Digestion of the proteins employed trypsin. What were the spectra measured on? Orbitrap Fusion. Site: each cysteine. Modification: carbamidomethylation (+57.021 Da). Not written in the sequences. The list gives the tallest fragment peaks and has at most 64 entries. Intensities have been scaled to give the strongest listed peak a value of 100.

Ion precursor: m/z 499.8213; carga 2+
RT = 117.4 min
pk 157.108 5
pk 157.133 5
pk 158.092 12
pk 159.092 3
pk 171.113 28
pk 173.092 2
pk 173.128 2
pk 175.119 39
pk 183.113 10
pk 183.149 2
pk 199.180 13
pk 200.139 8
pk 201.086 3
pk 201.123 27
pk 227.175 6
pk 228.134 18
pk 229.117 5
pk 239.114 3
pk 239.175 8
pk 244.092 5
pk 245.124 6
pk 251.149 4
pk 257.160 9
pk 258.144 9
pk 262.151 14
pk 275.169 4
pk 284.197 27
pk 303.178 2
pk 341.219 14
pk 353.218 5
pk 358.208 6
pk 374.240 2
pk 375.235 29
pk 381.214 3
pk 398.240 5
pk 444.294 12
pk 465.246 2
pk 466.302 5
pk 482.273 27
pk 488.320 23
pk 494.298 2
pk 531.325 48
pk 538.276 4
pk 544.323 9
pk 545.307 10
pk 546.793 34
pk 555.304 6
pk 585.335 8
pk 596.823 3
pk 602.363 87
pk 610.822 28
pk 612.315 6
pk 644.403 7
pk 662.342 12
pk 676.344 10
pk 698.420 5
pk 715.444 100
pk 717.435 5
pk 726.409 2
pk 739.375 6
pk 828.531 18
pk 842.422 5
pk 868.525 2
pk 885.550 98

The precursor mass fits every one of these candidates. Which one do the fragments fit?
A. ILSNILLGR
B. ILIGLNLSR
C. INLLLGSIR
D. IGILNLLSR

Answer: D

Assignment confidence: 0.99
Assigned peaks:
  175.12 y1
  262.15 y2
  375.24 y3
  488.32 y4
  602.36 y5
  715.44 y6
  828.53 y7
  885.55 y8
  171.11 b2
  284.20 b3
  157.11 y1-H2O
  158.09 y1-NH3
  245.12 y2-NH3
  358.21 y3-NH3
  585.34 y5-NH3
  698.42 y6-NH3
  868.53 y8-NH3
  494.30 b5-NH3
  173.13 internal LS-CO
  183.11 internal LS-H2O
  199.18 internal IL-CO
  200.14 internal LN-CO
  201.12 internal LS
  227.18 internal IL
  228.13 internal LN
  341.22 internal ILN
  398.24 internal GILN